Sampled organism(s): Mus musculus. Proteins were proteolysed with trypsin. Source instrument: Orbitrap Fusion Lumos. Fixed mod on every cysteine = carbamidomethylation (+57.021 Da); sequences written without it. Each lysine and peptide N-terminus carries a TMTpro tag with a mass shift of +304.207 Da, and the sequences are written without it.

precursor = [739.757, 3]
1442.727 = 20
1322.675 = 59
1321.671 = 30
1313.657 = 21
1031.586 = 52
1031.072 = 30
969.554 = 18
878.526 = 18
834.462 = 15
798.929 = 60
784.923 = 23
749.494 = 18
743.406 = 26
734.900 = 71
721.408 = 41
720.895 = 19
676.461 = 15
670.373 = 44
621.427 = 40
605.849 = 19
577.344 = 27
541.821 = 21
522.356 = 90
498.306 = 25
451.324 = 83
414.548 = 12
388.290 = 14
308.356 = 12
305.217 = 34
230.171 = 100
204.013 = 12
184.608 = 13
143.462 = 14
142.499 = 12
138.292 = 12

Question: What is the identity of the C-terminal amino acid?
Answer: Lysine, written K.

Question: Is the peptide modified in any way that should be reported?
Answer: Negative.

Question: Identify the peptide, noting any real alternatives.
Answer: KEESAGEEQVAK
Certainty: 99%

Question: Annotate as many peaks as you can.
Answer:
  451.324 y1
  522.356 y2
  621.427 y3
  749.494 y4
  878.526 y5
  498.306 b3²⁺
  541.821 b4²⁺
  577.344 b5²⁺
  605.849 b6²⁺
  670.373 b7²⁺
  734.900 b8²⁺
  798.929 b9²⁺
  305.217 cleaved tag

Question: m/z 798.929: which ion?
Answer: The peak at m/z 798.929 is assigned to b9²⁺, which represents the first 9 residues (KEESAGEEQ), charge 2+.

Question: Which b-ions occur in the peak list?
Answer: b3, b4, b5, b6, b7, b8 and b9.